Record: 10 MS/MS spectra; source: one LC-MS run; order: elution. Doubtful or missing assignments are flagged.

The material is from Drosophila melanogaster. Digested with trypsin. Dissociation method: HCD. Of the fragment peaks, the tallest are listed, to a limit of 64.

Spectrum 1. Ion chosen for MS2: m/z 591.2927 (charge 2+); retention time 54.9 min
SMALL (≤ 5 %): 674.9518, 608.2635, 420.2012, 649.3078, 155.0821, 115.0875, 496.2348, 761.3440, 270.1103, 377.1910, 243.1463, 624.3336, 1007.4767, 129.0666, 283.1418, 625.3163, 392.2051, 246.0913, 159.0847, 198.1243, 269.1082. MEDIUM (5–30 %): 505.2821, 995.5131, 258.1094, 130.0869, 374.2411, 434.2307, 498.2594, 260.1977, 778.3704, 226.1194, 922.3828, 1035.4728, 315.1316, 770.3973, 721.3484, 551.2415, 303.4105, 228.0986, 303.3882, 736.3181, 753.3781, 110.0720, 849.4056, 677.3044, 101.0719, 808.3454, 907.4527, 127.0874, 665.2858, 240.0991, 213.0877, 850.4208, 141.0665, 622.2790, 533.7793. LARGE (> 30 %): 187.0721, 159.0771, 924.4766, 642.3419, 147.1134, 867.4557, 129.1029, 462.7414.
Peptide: DAAGPQHMNLK [99%]
Precursor error: +4.2 ppm; Matched intensity: 87%; Organism: Drosophila melanogaster; Precursor neutral mass: 1180.571 Da
Ions assigned: 101.0719 [immonium Q], 110.0720 [immonium H], 127.0874 [int GP-CO], 129.0666 [int AG], 129.1029 [y1-H2O], 130.0869 [y1-NH3], 147.1134 [y1], 155.0821 [int GP], 159.0771 [a2], 187.0721 [b2], 198.1243 [int PQ-CO], 226.1194 [int PQ], 240.0991 [b3-H2O], 246.0913 [int MN], 258.1094 [b3], 260.1977 [y2], 269.1082 [int HM], 283.1418 [int GPQ], 315.1316 [b4], 374.2411 [y3], 377.1910 [y6-NH3++], 420.2012 [int GPQH], 434.2307 [y7++], 462.7414 [y8++], 496.2348 [int HMNL], 498.2594 [y9++], 505.2821 [y4], 533.7793 [y10++], 608.2635 [int PQHMN], 625.3163 [y5-NH3], 642.3419 [y5], 649.3078 [a7], 677.3044 [b7], 721.3484 [int PQHMNL], 753.3781 [y6-NH3], 770.3973 [y6], 808.3454 [b8], 850.4208 [y7-NH3], 867.4557 [y7], 907.4527 [y8-NH3], 922.3828 [b9], 924.4766 [y8], 995.5131 [y9], 1007.4767 [a10], 1035.4728 [b10]

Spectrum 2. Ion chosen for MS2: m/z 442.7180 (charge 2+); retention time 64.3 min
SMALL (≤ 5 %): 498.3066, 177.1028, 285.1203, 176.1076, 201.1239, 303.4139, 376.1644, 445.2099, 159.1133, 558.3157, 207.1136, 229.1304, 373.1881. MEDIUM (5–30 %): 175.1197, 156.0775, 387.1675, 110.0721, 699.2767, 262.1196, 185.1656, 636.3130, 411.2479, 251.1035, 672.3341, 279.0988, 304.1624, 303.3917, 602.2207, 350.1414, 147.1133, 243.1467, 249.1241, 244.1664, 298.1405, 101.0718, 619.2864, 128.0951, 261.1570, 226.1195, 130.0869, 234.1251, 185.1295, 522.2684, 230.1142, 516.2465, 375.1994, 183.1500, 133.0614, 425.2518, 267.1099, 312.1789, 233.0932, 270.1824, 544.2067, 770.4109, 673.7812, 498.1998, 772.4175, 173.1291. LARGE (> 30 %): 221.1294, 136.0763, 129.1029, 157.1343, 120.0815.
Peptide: TFNFNKN [80%]
Precursor neutral mass: 883.421 Da
Ions assigned: 120.0815 [immonium F], 133.0614 [y1], 221.1294 [a2], 243.1467 [y2-H2O], 249.1241 [b2], 261.1570 [y2], 375.1994 [y3], 376.1644 [int NFN], 522.2684 [y4], 619.2864 [y5-NH3], 636.3130 [y5]

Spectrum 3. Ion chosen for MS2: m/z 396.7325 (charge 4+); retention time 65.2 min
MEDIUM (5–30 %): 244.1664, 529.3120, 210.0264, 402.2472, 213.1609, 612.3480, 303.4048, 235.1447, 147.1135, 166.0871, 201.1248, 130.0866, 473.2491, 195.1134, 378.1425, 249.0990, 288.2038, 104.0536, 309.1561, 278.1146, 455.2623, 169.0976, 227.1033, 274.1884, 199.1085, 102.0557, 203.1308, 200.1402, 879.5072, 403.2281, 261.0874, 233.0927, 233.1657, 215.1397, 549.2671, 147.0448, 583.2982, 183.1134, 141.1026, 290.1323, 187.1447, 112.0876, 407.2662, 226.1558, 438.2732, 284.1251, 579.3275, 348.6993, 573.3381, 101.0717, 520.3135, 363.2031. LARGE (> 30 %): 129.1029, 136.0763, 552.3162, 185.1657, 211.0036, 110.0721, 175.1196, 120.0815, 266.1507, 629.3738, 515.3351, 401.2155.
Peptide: LVPPAPEGAAKPPNPK at M+1 [90%]
Matched intensity: 28%; Organism: Drosophila melanogaster; Precursor neutral mass: 1582.901 Da (M+1 peak)
Ions assigned: 102.0557 [immonium E], 129.1029 [y1-H2O], 130.0866 [y1-NH3], 147.1135 [y1], 185.1657 [a2], 213.1609 [b2], 226.1558 [y2-H2O], 244.1664 [y2], 407.2662 [b4], 455.2623 [y4], 552.3162 [y5], 879.5072 [y9]

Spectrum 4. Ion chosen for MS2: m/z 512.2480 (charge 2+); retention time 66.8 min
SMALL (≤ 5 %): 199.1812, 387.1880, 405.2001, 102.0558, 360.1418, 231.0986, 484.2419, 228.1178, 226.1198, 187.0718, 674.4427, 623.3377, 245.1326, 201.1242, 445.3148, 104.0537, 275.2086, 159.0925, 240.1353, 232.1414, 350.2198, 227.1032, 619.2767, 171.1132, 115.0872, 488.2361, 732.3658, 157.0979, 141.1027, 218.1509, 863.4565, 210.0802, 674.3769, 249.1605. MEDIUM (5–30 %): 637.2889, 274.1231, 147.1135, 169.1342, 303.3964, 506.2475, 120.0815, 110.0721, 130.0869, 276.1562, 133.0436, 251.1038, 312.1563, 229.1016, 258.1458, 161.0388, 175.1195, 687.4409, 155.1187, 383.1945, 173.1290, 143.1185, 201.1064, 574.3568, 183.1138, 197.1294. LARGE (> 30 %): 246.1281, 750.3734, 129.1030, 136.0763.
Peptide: C(cam)IIMTEEK [99%]
Precursor error: +3.7 ppm; Matched intensity: 56%; Organism: Drosophila melanogaster; Precursor neutral mass: 1022.481 Da
Ions assigned: 102.0558 [immonium E], 104.0537 [immonium M], 129.1030 [y1-H2O], 130.0869 [y1-NH3], 133.0436 [a1], 147.1135 [y1], 231.0986 [int TE], 245.1326 [int IM], 246.1281 [a2], 258.1458 [y2-H2O], 274.1231 [b2], 276.1562 [y2], 360.1418 [int TEE], 387.1880 [y3-H2O], 405.2001 [y3], 488.2361 [y4-H2O], 506.2475 [y4], 619.2767 [y5-H2O], 637.2889 [y5], 732.3658 [y6-H2O], 750.3734 [y6], 863.4565 [y7]

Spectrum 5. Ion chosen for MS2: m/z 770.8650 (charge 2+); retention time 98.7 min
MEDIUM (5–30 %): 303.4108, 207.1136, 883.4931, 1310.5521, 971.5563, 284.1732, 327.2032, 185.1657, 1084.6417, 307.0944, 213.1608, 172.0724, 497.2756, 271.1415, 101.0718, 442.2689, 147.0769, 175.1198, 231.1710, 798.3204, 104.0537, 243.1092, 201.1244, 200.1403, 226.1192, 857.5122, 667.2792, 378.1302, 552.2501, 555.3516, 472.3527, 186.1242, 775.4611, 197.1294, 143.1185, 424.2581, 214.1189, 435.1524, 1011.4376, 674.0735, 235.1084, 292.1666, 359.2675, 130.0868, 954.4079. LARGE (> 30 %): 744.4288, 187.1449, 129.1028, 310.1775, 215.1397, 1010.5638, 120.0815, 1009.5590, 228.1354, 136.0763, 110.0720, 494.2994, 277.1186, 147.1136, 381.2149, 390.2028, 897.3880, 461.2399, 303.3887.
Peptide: KYMEDMVGGQGNVL [90%]
Precursor error: +6.0 ppm; Matched intensity: 16%; Organism: Drosophila melanogaster; Precursor neutral mass: 1539.715 Da
Ions assigned: 101.0718 [immonium Q], 104.0537 [immonium M], 136.0763 [immonium Y], 213.1608 [y2-H2O], 231.1710 [y2], 292.1666 [b2], 327.2032 [y3-H2O], 552.2501 [b4], 667.2792 [b5], 798.3204 [b6], 897.3880 [b7], 954.4079 [b8], 1011.4376 [b9], 1310.5521 [b12]

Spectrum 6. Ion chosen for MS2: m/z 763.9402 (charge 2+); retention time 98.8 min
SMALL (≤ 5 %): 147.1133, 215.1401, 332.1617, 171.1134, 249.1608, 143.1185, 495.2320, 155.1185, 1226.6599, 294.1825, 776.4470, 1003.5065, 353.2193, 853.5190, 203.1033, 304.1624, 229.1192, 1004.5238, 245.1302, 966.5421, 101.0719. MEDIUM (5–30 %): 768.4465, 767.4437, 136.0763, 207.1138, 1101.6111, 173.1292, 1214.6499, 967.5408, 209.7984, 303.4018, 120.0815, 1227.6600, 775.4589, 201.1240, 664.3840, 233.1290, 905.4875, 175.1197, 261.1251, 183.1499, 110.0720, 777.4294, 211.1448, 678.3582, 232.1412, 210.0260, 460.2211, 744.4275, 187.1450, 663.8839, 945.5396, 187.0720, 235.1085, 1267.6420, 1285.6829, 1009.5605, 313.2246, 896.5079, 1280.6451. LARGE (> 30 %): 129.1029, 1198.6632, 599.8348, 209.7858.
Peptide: TVKPPVQVFGLEGR [99%]
Precursor error: +2.7 ppm; Matched intensity: 30%; Organism: Drosophila melanogaster; Precursor neutral mass: 1525.866 Da
Ions assigned: 101.0719 [immonium Q], 120.0815 [immonium F], 173.1292 [a2], 175.1197 [y1], 201.1240 [b2], 232.1412 [y2], 294.1825 [int PPV], 599.8348 [y11++], 663.8839 [y12++], 664.3840 [y12++ 13C], 678.3582 [y6], 777.4294 [y7], 905.4875 [y8], 1101.6111 [y10], 1198.6632 [y11]

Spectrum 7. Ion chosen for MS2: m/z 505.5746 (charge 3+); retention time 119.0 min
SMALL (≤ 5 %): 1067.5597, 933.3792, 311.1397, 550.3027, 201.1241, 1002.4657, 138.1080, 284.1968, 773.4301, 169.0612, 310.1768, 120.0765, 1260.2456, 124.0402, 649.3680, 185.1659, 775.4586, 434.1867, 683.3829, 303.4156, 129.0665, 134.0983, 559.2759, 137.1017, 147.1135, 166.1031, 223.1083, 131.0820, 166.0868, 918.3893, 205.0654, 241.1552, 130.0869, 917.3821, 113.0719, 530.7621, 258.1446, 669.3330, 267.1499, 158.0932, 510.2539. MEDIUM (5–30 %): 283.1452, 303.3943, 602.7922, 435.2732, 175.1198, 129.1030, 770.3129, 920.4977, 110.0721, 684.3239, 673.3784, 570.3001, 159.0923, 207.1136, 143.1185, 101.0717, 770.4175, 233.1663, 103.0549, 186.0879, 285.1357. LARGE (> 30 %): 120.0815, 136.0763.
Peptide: unknown
Precursor neutral mass: 1513.702 Da

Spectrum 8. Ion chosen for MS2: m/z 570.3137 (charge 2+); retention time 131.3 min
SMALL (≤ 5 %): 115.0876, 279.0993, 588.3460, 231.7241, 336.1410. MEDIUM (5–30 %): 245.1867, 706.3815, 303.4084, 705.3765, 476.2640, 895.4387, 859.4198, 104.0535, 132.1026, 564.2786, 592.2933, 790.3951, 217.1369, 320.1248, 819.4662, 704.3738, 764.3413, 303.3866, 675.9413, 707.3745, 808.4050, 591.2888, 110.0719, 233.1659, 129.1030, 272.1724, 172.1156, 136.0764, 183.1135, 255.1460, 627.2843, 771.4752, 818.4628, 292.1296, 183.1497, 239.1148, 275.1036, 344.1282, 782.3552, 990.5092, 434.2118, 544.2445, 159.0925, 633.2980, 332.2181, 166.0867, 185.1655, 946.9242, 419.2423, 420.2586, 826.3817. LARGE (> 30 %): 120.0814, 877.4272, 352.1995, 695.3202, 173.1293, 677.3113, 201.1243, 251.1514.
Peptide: LHTPDMISLL [99%]
Precursor error: +6.3 ppm; Matched intensity: 39%; Organism: Drosophila melanogaster; Precursor neutral mass: 1138.613 Da
Ions assigned: 104.0535 [immonium M], 110.0719 [immonium H], 132.1026 [y1], 245.1867 [y2], 251.1514 [b2], 332.2181 [y3], 344.1282 [int PDM], 352.1995 [b3], 544.2445 [int PDMIS], 564.2786 [b5], 677.3113 [b6-H2O], 695.3202 [b6], 790.3951 [b7-H2O], 808.4050 [b7], 877.4272 [b8-H2O], 895.4387 [b8], 990.5092 [b9-H2O]

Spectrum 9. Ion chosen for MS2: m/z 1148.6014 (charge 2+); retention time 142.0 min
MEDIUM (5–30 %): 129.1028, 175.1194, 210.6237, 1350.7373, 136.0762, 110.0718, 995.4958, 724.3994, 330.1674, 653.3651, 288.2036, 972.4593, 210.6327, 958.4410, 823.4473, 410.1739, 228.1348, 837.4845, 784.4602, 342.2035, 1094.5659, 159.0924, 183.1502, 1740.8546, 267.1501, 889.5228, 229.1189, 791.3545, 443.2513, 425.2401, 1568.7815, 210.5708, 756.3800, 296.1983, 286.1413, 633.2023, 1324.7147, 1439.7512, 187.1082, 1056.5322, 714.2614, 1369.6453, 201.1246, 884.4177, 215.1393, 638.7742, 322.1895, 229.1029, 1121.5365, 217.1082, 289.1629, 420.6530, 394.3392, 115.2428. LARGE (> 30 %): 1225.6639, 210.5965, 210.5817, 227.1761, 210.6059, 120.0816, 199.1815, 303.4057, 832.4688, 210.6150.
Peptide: ILIDTGDEDVPQYIAHLGDVL [90%]
Precursor error: +10.8 ppm; Matched intensity: 33%; Organism: Drosophila melanogaster; Precursor neutral mass: 2295.188 Da
Ions assigned: 110.0718 [immonium H], 136.0762 [immonium Y], 199.1815 [a2], 227.1761 [b2], 286.1413 [int LGD], 322.1895 [int IAH], 330.1674 [int IDT], 342.2035 [int LID], 443.2513 [int LIDT], 653.3651 [y6], 724.3994 [y7], 837.4845 [y8], 972.4593 [b9], 1225.6639 [y11], 1324.7147 [y12], 1439.7512 [y13], 1568.7815 [y14], 1740.8546 [y16]

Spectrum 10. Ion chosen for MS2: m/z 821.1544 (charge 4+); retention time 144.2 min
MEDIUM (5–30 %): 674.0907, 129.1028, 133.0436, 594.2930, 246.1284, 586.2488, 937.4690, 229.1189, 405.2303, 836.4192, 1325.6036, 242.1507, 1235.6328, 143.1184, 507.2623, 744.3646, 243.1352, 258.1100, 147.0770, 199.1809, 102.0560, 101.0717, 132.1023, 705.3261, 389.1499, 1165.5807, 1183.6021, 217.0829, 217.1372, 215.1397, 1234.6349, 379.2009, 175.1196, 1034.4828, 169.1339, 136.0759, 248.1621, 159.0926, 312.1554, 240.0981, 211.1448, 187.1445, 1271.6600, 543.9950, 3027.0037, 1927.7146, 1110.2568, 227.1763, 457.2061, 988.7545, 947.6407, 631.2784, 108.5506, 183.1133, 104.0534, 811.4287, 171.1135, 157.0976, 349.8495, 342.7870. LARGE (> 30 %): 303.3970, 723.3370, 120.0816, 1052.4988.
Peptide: LDNNEPLKQFADTLEQVC(cam)IDTIESGAMTK at M+1 [90%]
Matched intensity: 43%; Precursor neutral mass: 3280.588 Da (M+1 peak)
Ions assigned: 101.0717 [immonium Q], 102.0560 [immonium E], 104.0534 [immonium M], 120.0816 [immonium F], 129.1028 [y1-H2O], 133.0436 [immonium C(cam)], 229.1189 [b2], 248.1621 [y2], 379.2009 [y3], 389.1499 [int C(cam)ID], 457.2061 [b4], 507.2623 [y5], 586.2488 [b5], 594.2930 [y6], 705.3261 [y7-H2O], 723.3370 [y7], 836.4192 [y8], 937.4690 [y9], 1034.4828 [y10-H2O], 1052.4988 [y10], 1165.5807 [y11], 1325.6036 [y12]